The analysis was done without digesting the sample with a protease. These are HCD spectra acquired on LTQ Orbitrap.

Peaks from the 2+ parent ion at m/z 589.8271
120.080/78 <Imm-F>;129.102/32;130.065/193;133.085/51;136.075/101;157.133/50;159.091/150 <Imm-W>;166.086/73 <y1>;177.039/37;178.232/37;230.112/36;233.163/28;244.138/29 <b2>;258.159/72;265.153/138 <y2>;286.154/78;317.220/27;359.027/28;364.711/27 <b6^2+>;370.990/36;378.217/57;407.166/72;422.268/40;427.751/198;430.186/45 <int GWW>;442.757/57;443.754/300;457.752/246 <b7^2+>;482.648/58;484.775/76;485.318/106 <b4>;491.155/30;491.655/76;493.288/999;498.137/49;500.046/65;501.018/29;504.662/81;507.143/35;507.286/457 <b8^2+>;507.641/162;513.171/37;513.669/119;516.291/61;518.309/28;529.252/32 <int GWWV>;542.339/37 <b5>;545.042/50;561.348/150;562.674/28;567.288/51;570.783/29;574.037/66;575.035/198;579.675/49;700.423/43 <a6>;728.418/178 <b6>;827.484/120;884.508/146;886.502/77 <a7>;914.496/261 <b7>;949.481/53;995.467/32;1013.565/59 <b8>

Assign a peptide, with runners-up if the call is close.
  SRIKGWWVF	99%